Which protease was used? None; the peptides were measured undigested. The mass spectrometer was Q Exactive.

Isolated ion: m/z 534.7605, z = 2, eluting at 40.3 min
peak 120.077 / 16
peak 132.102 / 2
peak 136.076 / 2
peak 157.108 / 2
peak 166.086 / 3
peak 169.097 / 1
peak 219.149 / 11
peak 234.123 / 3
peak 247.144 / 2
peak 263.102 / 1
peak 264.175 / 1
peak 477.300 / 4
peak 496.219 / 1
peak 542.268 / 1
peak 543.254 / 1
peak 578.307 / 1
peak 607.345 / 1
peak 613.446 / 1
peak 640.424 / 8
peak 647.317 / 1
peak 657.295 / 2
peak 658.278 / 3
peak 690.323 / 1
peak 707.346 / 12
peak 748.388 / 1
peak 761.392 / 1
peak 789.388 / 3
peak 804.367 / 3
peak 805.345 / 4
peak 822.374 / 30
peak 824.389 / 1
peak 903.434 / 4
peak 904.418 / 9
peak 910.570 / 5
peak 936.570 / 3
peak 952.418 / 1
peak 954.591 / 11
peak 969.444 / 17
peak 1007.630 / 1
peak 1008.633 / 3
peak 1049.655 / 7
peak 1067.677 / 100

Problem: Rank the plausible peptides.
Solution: VFDERAANF, probability 0.99

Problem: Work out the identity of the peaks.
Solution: y1 = 166.086, a2 = 219.149, b2 = 247.144, y2-NH3 = 263.102, y5 = 578.307, b5 = 647.317, y6-NH3 = 690.323, y6 = 707.346, a7 = 761.392, b7 = 789.388, y7-H2O = 804.367, y7-NH3 = 805.345, y7 = 822.374, b8 = 903.434, y8-NH3 = 952.418, y8 = 969.444

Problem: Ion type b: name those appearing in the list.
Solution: b2, b5, b7 and b8.

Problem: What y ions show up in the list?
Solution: y1, y5, y6, y7 and y8.

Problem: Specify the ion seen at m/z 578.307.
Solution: Peak m/z 578.307 -> y5: the last 5 residues (RAANF), charge 1+.

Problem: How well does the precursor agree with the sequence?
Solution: m/z calculated: 534.7591. Resulting error: +2.7 ppm.